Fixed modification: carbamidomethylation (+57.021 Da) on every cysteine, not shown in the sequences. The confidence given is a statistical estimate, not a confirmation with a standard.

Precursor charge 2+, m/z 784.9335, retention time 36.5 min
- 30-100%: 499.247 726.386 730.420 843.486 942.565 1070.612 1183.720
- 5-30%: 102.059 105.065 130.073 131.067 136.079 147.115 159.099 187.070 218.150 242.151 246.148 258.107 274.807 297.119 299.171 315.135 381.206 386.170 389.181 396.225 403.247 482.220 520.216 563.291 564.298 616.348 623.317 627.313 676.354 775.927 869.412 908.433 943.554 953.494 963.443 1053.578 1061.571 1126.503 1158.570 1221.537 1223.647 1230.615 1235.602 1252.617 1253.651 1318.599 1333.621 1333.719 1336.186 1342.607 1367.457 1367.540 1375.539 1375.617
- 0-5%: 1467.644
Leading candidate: AGEQLQVLNALDVAK, probability 99%
Calculated monoisotopic mass: 1567.8570 Da
Intensity explained: 53%
Bonds covered: 9 of 14
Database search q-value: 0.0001
Observed mass: 1567.852 Da
Peak identities:
- y1, 147.115
- y2, 218.150
- QL internal, 242.151
- b3, 258.107
- LNA internal, 299.171
- b4, 386.170
- b5-NH3, 482.220
- b5, 499.247
- b6, 627.313
- b7, 726.386
- y7, 730.420
- precursor-H2O²⁺, 775.927
- y8, 843.486
- y9, 942.565
- b9, 953.494
- y10-NH3, 1053.578
- y10, 1070.612
- y11, 1183.720
- b13-H2O, 1333.719

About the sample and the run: Source organism: Actinidia chinensis. Conditions of this sample: material: extracellular vesicles from pollen; treatment: germinated pollen; medium: germination medium (10% sucrose, boric acid, calcium nitrate). The digesting enzyme was trypsin. Measured on TripleTOF 6600.